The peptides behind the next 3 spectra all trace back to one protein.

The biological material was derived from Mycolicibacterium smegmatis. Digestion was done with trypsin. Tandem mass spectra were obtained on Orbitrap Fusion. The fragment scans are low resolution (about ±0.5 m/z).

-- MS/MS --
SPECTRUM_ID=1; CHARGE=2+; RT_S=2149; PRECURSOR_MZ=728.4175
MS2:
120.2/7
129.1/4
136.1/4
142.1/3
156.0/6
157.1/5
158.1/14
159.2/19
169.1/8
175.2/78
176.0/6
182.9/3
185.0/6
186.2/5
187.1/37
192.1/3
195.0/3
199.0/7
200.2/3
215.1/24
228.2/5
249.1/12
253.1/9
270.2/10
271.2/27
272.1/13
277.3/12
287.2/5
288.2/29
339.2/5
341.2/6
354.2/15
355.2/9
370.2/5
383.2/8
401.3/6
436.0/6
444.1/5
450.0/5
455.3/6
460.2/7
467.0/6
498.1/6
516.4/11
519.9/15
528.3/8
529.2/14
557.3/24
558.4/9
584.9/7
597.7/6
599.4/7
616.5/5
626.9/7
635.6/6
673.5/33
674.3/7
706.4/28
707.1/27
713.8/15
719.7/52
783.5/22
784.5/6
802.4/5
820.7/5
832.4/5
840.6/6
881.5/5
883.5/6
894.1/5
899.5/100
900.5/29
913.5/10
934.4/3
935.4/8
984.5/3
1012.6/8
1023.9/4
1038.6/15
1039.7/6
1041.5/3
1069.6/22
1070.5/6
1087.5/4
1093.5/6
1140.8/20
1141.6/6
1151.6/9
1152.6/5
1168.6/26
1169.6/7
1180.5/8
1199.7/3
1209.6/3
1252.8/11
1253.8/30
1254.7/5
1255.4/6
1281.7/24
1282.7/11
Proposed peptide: SVTLRPEGTAGVIR - 99%
Peaks accounted for: 158.1 is y1-NH3, 159.2 is a2, 169.1 is b2-H2O, 175.2 is y1, 187.1 is b2, 270.2 is y2-H2O or b3-H2O, 271.2 is y2-NH3 or b3-NH3, 288.2 is b3 or y2, 370.2 is y3-NH3, 383.2 is b4-H2O, 401.3 is b4, 528.3 is y10++, 557.3 is b5, 558.4 is b5 isotope, 599.4 is y6-NH3, 616.5 is y6, 673.5 is y7, 674.3 is y7 isotope, 719.7 is precursor-H2O++, 783.5 is b7, 802.4 is y8, 840.6 is b8, 881.5 is y9-H2O, 899.5 is y9, 900.5 is y9 isotope, 913.5 is a9, 1012.6 is b10, 1038.6 is y10-NH3, 1039.7 is y10-NH3 isotope, 1041.5 is a11, 1069.6 is b11, 1070.5 is b11 isotope, 1151.6 is b12-NH3, 1152.6 is b12-NH3 isotope, 1168.6 is y11 or b12, 1252.8 is y12-NH3, 1281.7 is b13, 1282.7 is b13 isotope

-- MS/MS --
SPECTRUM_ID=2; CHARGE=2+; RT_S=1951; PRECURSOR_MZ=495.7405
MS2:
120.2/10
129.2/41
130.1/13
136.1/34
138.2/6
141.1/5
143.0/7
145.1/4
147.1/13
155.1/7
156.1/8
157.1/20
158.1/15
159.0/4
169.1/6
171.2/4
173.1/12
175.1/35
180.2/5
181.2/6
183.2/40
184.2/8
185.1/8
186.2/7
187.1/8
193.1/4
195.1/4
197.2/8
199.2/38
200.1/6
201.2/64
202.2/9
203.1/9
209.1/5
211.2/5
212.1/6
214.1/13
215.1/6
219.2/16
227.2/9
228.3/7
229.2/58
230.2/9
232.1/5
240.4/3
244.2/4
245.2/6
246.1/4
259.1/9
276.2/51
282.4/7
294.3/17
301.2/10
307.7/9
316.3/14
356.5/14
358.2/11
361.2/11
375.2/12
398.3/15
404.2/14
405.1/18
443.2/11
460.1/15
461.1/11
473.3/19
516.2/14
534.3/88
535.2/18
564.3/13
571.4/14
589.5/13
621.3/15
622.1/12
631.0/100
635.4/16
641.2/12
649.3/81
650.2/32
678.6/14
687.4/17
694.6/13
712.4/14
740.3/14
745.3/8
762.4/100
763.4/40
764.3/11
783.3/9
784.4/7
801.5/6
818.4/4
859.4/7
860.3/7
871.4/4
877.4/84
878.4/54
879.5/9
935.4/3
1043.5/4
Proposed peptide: LDLDEETR - 99%
Peaks accounted for: 157.1 is y1-H2O, 175.1 is y1, 201.2 is a2, 211.2 is b2-H2O, 212.1 is b2-NH3, 229.2 is b2, 276.2 is y2, 405.1 is y3, 516.2 is y4-H2O, 534.3 is y4, 535.2 is y4 isotope, 649.3 is y5, 650.2 is y5 isotope, 745.3 is y6-NH3, 762.4 is y6, 763.4 is y6 isotope, 859.4 is y7-H2O, 877.4 is y7, 878.4 is y7 isotope

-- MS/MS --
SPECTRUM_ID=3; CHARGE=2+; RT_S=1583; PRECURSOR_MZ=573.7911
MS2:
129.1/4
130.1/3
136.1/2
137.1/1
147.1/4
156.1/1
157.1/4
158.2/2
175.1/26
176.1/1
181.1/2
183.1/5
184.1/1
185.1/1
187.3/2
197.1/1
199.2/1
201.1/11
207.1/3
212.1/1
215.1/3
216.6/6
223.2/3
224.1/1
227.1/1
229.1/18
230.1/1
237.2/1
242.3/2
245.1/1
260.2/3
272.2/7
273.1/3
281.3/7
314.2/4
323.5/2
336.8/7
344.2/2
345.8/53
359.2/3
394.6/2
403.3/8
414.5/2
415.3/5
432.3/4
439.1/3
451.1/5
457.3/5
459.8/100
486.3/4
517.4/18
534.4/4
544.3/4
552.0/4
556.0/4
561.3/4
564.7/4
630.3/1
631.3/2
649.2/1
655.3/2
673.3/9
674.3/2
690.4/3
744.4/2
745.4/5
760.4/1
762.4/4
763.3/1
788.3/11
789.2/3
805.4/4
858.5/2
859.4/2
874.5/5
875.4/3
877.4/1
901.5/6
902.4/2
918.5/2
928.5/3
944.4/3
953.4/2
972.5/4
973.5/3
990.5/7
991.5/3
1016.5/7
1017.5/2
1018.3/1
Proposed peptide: LDLDEETRR - 99%
Peaks accounted for: 157.1 is y1-H2O, 175.1 is y1, 201.1 is a2, 229.1 is b2, 345.8 is y5++, 415.3 is y3-NH3, 432.3 is y3, 457.3 is b4, 459.8 is y7++, 517.4 is y8++, 544.3 is y4-NH3, 561.3 is y4, 673.3 is y5-NH3, 674.3 is y5-NH3 isotope, 690.4 is y5, 788.3 is y6-NH3 or a7, 805.4 is y6, 901.5 is y7-NH3, 902.4 is y7-NH3 isotope, 972.5 is b8, 973.5 is b8 isotope, 1016.5 is y8-NH3, 1017.5 is y8-NH3 isotope

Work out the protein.
Histidine--tRNA ligase (hisS, A0QWK7).

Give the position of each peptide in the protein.
SVTLRPEGTAGVIR (82-95), LDLDEETR (193-200), LDLDEETRR (193-201).

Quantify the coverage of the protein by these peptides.
23 of 426 residues (5%).